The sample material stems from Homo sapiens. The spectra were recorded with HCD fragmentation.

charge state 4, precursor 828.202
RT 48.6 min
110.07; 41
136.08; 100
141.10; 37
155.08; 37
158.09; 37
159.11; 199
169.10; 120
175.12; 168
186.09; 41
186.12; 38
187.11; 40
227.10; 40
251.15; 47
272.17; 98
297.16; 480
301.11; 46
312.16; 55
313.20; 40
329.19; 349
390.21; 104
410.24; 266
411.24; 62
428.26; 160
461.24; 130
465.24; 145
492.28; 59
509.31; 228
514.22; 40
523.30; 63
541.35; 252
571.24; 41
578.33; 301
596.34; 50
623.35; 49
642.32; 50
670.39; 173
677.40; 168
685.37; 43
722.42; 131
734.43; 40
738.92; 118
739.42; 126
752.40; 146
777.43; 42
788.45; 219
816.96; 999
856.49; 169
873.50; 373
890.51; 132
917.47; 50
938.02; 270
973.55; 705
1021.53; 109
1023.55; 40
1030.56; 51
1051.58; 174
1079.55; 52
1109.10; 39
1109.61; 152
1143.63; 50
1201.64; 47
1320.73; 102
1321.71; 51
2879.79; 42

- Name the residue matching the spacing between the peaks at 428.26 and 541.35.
  The spacing of 113.09 matches leucine or isoleucine (L/I), whose residue mass is 113.08.

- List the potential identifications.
  SVPAQLVGGVGQDGVAELGVRPGGGPVSVELVGPR
ID confidence: 99%

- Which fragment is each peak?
  175.12 y1, 272.17 y2, 329.19 y3, 428.26 y4, 541.35 y5, 670.39 y6, 856.49 y8, 1320.73 y14, 738.92 y15++, 788.45 y16++, 816.96 y17++, 873.50 y18++, 938.02 y19++, 973.55 y20++, 1051.58 y22++, 1109.10 y23++, 1201.64 y25++, 187.11 b2, 596.34 b6, 158.09 y1-NH3, 312.16 y3-NH3, 411.24 y4-NH3, 169.10 b2-H2O, 465.24 b5-H2O, 578.33 b6-H2O, 677.40 b7-H2O, 890.51 b10-H2O, 159.11 a2, 155.08 internal PG, 186.09 internal GQ, 297.16 internal PAQ, 301.11 internal GQD, 313.20 internal GVR, 410.24 internal PAQL, 509.31 internal PAQLV, 739.42 y15++ 13C

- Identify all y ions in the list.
  y1, y2, y3, y4, y5, y6, y8, y14, y15, y16, y17, y18, y19, y20, y22, y23 and y25.

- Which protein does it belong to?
  Immunoglobulin superfamily member 8 (IGSF8, Q969P0), residues 491 to 525.